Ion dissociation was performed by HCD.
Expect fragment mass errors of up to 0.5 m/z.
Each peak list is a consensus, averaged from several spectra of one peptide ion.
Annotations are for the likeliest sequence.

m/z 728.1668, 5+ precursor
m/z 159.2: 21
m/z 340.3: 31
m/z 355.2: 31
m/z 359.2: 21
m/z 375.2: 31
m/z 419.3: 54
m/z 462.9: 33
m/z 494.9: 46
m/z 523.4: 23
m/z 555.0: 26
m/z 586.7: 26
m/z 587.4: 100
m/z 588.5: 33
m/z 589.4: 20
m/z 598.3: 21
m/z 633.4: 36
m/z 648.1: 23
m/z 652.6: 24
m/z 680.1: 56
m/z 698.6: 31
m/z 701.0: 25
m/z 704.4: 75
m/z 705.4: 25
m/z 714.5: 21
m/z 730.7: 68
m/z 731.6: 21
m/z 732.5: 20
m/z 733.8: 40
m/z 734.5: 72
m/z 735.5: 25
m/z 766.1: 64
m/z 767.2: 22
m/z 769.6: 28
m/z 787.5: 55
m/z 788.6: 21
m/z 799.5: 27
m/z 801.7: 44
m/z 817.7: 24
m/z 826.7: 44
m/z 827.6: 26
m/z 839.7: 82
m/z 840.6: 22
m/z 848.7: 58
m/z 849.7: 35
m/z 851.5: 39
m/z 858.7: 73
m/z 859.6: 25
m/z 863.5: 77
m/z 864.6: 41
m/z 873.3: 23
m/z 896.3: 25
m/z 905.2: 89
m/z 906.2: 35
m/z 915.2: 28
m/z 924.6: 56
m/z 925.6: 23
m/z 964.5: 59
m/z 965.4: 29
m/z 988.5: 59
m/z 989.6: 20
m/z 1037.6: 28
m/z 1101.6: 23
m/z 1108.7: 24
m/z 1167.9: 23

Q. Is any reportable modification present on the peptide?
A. Yes, record oxidation on M2 and oxidation on M26.

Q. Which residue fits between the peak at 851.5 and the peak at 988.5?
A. Gap: 137.0 | Match: histidine (H) | Residue mass: 137.1

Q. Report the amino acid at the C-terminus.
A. R, arginine.

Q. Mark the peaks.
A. y6 at 633.4, y7 +A at 704.4, y8 +M(+15.99) at 851.5, y9 +H at 988.5, y9 2+ at 494.9, y10 +L at 1101.6, y13 2+ +TWA at 730.7, y14 2+ +A at 766.1, y15 2+ +A at 801.7, y16 2+ +N at 858.7, y17 2+ +L at 915.2, y18 3+ +L at 648.1, y20 3+ +PT at 714.5, y22 2+ +PP at 1167.9, b3 +RM(+15.99)D at 419.3, b5 +PA at 587.4, b6 +F at 734.5, b7 +E at 863.5, b8 +T at 964.5, b11 2+ +PNK at 652.6, b12 2+ +P at 701.0, b15 2+ +PPT at 848.7, b16 2+ +L at 905.2, b16-H2O 2+ at 896.3, W immonium at 159.2, b5 isotope at 588.5, y7 isotope at 705.4, b6 isotope at 735.5, b7 isotope at 864.6, b8 isotope at 965.4, y9 isotope at 989.6

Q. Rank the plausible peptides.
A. RM(+15.99)DPAFETPNKPPPTLLNAATWALHM(+15.99)AGSSNLR
Assignment confidence: secure
Also possible: n/a

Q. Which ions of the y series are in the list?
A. y6, y7, y8, y9, y10, y13, y14, y15, y16, y17, y18, y20 and y22.

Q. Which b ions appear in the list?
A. b3, b5, b6, b7, b8, b11, b12, b15 and b16.

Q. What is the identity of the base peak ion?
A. m/z 587.4 is assigned as b5, that is, the first 5 residues (RMDPA), charge 1+.

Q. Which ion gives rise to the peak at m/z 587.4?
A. m/z 587.4 is assigned as b5, that is, the first 5 residues (RMDPA), charge 1+.